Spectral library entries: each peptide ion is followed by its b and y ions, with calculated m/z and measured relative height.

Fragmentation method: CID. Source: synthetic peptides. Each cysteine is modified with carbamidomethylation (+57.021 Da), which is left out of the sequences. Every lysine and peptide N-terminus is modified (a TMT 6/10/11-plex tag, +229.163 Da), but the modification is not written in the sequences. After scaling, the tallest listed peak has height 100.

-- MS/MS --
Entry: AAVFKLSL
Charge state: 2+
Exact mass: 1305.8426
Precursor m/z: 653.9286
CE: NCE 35
m/e, norm. int. %, annotation
301.21, 22, b1
345.24, 1, y4^2
372.24, 33, b2
471.31, 31, b3
488.32, 65, b5^2
544.87, 99, b6^2
588.38, 100, b7^2
618.38, 16, b4
689.48, 18, y4
836.54, 44, y5
935.61, 26, y6
1006.65, 35, y7

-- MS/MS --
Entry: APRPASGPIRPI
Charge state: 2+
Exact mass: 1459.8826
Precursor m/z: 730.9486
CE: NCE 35
m/e, norm. int. %, annotation
229.15, 2, y2
301.21, 8, b1
482.28, 2, b8^2
538.82, 6, b9^2
554.36, 7, b3
580.85, 11, y11^2
616.87, 100, b10^2
651.41, 2, b4
652.41, 9, y6
665.40, 18, b11^2
739.45, 1, y7
809.48, 1, b6
866.50, 2, b7
907.54, 18, y9
1076.64, 5, b9
1160.69, 2, y11

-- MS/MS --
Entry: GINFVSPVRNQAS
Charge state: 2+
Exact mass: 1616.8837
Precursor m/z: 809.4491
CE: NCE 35
m/e, norm. int. %, annotation
287.19, 10, b1
400.28, 15, b2
479.26, 1, y9^2
514.32, 24, b3
575.29, 6, y5
600.36, 25, b9^2
609.81, 2, y11^2
657.38, 17, b10^2
661.39, 40, b4
666.36, 8, y12^2
674.36, 2, y6
721.41, 72, b11^2
756.93, 100, b12^2
760.46, 52, b5
771.41, 30, y7
847.49, 47, b6
858.44, 47, y8
944.54, 1, b7
957.51, 23, y9
1043.61, 13, b8
1104.58, 16, y10
1199.71, 2, b9
1218.62, 24, y11
1331.71, 4, y12

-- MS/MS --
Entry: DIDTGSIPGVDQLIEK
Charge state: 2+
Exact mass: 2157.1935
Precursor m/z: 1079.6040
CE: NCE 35
m/e, norm. int. %, annotation
345.20, 5, b1
376.28, 7, y1
458.28, 4, b2
505.32, 7, y2
573.31, 25, b3
618.40, 5, y3
674.36, 4, b4
731.49, 9, y4
818.41, 33, b6
859.55, 18, y5
931.49, 40, b7
974.57, 11, y6
1028.55, 4, b8
1085.57, 1, b9
1130.66, 4, y8
1184.64, 6, b10
1227.71, 100, y9
1299.66, 14, b11
1340.80, 7, y10
1427.72, 5, b12
1484.85, 6, y12
1540.81, 3, b13
1585.90, 15, y13
1653.89, 3, b14
1700.93, 3, y14
1782.93, 3, b15
1814.01, 2, y15

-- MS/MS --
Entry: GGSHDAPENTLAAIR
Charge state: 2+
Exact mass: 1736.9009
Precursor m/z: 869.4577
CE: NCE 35
m/e, norm. int. %, annotation
287.19, 1, b1
344.21, 3, b2
359.24, 3, y3
430.28, 3, y4
431.25, 3, b3
528.30, 1, y10^2
543.36, 3, y5
547.76, 2, b9^2
568.30, 7, b4
585.81, 2, y11^2
598.28, 3, b10^2
644.41, 2, y6
654.82, 5, b11^2
683.33, 88, b5
690.34, 8, b12^2
697.85, 4, y13^2
725.86, 12, b13^2
754.37, 20, b6
758.45, 13, y7
782.40, 2, b14^2
851.42, 31, b7
887.49, 1, y8
980.46, 9, b8
984.55, 21, y9
1055.58, 100, y10
1094.51, 3, b9
1170.61, 11, y11
1307.67, 5, y12
1308.64, 3, b11
1379.68, 4, b12
1394.70, 2, y13
1450.71, 2, b13
1451.72, 3, y14
1563.80, 7, b14

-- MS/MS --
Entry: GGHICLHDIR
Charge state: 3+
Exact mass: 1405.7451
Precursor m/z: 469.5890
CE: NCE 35
m/e, norm. int. %, annotation
175.12, 2, y1
241.14, 1, b3^2
288.20, 43, y2
297.68, 1, b4^2
377.70, 4, b5^2
403.23, 1, y3
407.21, 2, y6^2
434.24, 2, b6^2
481.27, 8, b3
502.77, 3, b7^2
540.29, 4, y4
560.79, 100, y9^2
594.36, 3, b4
653.37, 3, y5
754.39, 1, b5
813.40, 3, y6
867.47, 3, b6

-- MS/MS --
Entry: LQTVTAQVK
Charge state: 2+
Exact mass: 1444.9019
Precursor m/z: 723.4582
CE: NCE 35
m/e, norm. int. %, annotation
343.25, 43, b1
376.28, 63, y1
471.31, 44, b2
475.34, 37, y2
572.36, 49, b3
603.40, 35, y3
671.43, 61, b4
674.44, 44, y4
772.48, 35, b5
775.49, 100, y5
843.51, 26, b6
874.56, 37, y6
971.57, 46, b7
975.60, 54, y7
1070.64, 43, b8
1103.66, 64, y8